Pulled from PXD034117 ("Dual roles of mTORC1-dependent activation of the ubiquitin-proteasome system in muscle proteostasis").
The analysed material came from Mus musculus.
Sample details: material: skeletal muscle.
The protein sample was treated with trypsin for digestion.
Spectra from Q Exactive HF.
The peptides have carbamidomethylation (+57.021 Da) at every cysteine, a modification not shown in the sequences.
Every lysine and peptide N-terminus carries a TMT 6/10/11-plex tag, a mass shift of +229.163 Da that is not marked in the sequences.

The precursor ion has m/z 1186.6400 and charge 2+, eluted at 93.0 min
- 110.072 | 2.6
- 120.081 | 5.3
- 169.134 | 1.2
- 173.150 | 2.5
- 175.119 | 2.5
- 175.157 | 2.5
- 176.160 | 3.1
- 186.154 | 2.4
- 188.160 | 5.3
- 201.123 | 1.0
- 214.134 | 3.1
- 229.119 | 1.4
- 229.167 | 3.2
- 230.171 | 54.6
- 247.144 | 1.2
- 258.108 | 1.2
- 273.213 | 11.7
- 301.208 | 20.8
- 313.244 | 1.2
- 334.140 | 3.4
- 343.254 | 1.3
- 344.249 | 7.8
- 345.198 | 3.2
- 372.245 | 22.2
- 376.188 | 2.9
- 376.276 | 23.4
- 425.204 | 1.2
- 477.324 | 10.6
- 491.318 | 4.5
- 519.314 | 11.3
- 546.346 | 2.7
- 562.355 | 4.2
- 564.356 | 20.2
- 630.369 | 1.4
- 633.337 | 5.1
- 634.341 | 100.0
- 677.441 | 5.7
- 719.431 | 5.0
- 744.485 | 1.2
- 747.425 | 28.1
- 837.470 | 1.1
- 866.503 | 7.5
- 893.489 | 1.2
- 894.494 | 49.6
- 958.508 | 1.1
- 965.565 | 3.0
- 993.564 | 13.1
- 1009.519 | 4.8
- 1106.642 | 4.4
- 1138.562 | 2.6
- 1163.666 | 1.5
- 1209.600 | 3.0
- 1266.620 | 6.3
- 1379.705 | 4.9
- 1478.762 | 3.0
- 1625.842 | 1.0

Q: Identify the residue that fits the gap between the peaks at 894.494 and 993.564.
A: Between the peaks lies a gap of 99.070, matching valine (V), for which the residue mass is 99.068.

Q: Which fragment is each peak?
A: 376.276 -> y1, 477.324 -> y2, 564.356 -> y3, 677.441 -> y4, 837.470 -> y5, 1009.519 -> y7, 1138.562 -> y8, 1209.600 -> y9, 1266.620 -> y10, 1379.705 -> y11, 1625.842 -> y13, 301.208 -> b1, 372.245 -> b2, 519.314 -> b3, 634.341 -> b4, 747.425 -> b5, 894.494 -> b6, 993.564 -> b7, 1106.642 -> b8, 1163.666 -> b9, 1478.762 -> b12, 546.346 -> y3-H2O, 273.213 -> a1, 344.249 -> a2, 491.318 -> a3, 719.431 -> a5, 866.503 -> a6, 965.565 -> a7, 201.123 -> internal IS, 229.119 -> internal DI, 247.144 -> internal FV, 258.108 -> internal GAE, 334.140 -> internal AFD, 376.188 -> internal FDI, 120.081 -> immonium F, 230.171 -> tag ion

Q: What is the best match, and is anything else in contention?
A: AAFDIFVLGAEDGCISTK - near certain, 99%